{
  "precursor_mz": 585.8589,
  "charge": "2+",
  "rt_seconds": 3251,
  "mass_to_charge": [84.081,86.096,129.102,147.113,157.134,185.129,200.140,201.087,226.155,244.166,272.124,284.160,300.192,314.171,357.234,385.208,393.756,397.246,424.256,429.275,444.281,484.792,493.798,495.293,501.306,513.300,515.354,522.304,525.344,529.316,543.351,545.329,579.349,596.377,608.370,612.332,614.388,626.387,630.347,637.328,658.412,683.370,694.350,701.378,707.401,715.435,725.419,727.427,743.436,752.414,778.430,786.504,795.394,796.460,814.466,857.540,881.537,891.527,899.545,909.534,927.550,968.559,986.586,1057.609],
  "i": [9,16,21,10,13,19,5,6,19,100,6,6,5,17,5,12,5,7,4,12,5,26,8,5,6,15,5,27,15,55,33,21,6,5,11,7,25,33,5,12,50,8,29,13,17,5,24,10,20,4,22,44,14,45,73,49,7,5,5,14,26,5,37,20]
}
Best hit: IAEAKLTSIPK
P(correct): 99%
Not ruled out: none
Calculated mass: 1169.7020 Da | Bonds covered: 10 of 10 | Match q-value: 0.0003 | Protein: Asporin (Aspn, Q99MQ4) | Taxon: Mus musculus | Residues whose order the peaks leave open: none
Explained peaks: 84.081 Imm-K-NH3 | 86.096 Imm-L/I | 129.102 y1-H2O | 147.113 y1 | 157.134 a2 | 185.129 b2 | 200.140 int(AK) | 201.087 int(AE) | 226.155 y2-H2O | 244.166 y2 | 272.124 int(AEA) | 314.171 b3 | 385.208 b4 | 393.756 y7^2+ | 429.275 y8^2+ | 444.281 y4 | 484.792 y9-H2O^2+ | 493.798 y9^2+ | 495.293 b5-H2O | 513.300 b5 | 529.316 y10^2+ | 545.329 y5 | 608.370 b6-H2O | 626.387 b6 | 658.412 y6 | 727.427 b7 | 786.504 y7 | 796.460 b8-H2O | 814.466 b8 | 857.540 y8 | 909.534 b9-H2O | 927.550 b9 | 986.586 y9

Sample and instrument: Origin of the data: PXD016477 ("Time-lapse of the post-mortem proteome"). Sampled organism(s): Mus musculus. Experimental condition: strain: CBB6F1; material: mandible (dentary); genotype: wild type; treatment: post-mortem at 21 °C; time: 24 h post-mortem. Digestion protease: trypsin. Acquired on Q Exactive.